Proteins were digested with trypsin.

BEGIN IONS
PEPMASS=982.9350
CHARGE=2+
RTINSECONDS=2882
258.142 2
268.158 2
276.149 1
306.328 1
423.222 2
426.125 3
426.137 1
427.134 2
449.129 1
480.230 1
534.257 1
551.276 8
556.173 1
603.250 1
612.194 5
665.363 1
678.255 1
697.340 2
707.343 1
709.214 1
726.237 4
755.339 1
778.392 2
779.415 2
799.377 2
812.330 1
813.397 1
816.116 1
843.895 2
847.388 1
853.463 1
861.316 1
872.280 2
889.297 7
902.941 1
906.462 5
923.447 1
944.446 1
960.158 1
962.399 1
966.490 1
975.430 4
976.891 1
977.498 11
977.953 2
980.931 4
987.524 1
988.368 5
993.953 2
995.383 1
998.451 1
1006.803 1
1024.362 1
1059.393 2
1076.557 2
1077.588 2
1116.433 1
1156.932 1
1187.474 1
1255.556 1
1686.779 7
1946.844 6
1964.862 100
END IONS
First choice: YDM[Oxidation]EGNYVAGANIAGFEK (0.99)
Formula: C86H125N21O30S
Explained intensity: 72%
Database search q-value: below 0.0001
Order not fixed by the main ion series: Y1-D2, E4-G5, N12-I13, A14-G15, F16-K18
Fragment matches: 258.142 = y2-H2O | 423.222 = y3 | 426.137 = b3 | 449.129 = int(DM[Oxidation]EG) | 534.257 = y5-NH3 | 551.276 = y5 | 612.194 = b5 | 697.340 = y14-NH3²⁺ | 709.214 = b6-NH3 | 726.237 = b6 | 843.895 = y16²⁺ | 872.280 = b7-NH3 | 889.297 = b7 | 906.462 = y9 | 977.498 = y10 | 988.368 = b8 | 1059.393 = b9 | 1076.557 = y11 | 1116.433 = b10 | 1187.474 = b11 | 1686.779 = y16 | 1964.862 = precursor